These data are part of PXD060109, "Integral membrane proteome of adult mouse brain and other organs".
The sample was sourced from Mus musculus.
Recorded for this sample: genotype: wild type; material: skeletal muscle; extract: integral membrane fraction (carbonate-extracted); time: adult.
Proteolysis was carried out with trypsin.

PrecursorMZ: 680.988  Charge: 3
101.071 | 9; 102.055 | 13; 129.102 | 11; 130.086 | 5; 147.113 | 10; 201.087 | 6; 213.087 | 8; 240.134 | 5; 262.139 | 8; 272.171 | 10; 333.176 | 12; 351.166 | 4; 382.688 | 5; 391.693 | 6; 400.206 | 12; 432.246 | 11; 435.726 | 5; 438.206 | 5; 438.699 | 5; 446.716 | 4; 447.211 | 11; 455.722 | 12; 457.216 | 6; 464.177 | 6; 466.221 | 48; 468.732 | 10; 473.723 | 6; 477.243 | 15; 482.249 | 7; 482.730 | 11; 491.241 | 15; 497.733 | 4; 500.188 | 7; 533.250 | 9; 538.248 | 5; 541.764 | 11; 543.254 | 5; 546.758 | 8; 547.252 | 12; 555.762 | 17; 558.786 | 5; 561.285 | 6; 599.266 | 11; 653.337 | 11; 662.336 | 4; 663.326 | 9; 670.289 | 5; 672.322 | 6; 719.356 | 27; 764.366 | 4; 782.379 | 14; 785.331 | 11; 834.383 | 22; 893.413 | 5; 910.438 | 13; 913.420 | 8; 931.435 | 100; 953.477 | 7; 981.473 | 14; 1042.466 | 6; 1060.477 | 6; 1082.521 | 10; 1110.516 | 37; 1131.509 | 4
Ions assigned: 147.113 is y1 | 262.139 is y2 | 333.176 is y3 | 432.246 is y4 | 561.285 is y5 | 662.336 is y6 | 719.356 is y7 | 834.383 is y8 | 931.435 is y9 | 466.221 is y9^2 | 1060.477 is y10 | 1131.509 is y11 | 240.134 is b2 | 653.337 is b5 | 782.379 is b6 | 391.693 is b6^2 | 910.438 is b7 | 455.722 is b7^2 | 981.473 is b8 | 491.241 is b8^2 | 1110.516 is b9 | 555.762 is b9^2 | 129.102 is y1-H2O | 130.086 is y1-NH3 | 913.420 is y9-H2O | 457.216 is y9-H2O^2 | 1042.466 is y10-H2O | 351.166 is b3-NH3 | 764.366 is b6-H2O | 382.688 is b6-H2O^2 | 893.413 is b7-NH3 | 446.716 is b7-H2O^2 | 447.211 is b7-NH3^2 | 482.730 is b8-NH3^2 | 546.758 is b9-H2O^2 | 547.252 is b9-NH3^2 | 953.477 is a8 | 1082.521 is a9 | 201.087 is int(AE) | 213.087 is int(PD) | 543.254 is int(QREE) | 599.266 is int(PDGTEV) | 101.071 is imm(Q) | 102.055 is imm(E)
Likeliest peptide: [Gln->pyro-Glu]-QKQREEQAEPDGTEVADK
Match probability: 0.99
Modifications: cyclisation to pyroglutamate on the N-terminus
Elemental formula: C83H133N25O35
Explained intensity: 79%
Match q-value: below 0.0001
Measured neutral mass: 2039.942 Da